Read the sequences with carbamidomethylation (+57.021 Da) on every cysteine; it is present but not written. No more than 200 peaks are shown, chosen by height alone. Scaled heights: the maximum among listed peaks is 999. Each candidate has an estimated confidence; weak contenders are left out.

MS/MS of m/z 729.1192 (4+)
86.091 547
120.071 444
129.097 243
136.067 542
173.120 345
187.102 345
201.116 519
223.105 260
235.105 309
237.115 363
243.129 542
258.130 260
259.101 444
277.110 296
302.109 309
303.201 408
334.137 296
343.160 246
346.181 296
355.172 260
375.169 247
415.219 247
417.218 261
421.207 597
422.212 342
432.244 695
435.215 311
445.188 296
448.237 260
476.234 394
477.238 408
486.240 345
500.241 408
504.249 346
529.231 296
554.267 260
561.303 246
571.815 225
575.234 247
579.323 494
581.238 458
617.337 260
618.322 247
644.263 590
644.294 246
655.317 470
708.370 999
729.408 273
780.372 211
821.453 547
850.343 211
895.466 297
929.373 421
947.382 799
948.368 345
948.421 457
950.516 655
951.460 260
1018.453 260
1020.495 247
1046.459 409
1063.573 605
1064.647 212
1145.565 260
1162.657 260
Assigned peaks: 303.201 y3, 432.244 y4, 579.323 y5, 708.370 y6, 821.453 y7, 950.516 y8, 1063.573 y9, 1162.657 y10, 415.219 y4-17, 561.303 y5-18, 504.249 b5-18, 617.337 b6-18
Sequences that fit: {"GTVTYIAPPGNYDTSDVVLELEFEGVK": "90%"}
Mods: none | Molecular formula: C132H201N29O45 | Mass error: +5.0 ppm | Bonds covered: 8 of 26 | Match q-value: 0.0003 | Protein match: V-type proton ATPase catalytic subunit A (ATP6V1A, P38606) | Position in protein: 174-200 | Residues whose order the peaks leave open: G1-V17, G25-K27

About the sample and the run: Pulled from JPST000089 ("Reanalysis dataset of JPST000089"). Organism of origin: Homo sapiens. Recorded for this sample: strain: TIG-120; material: dermal fibroblast cells. The protease used was trypsin. Acquisition was done on TripleTOF 5600.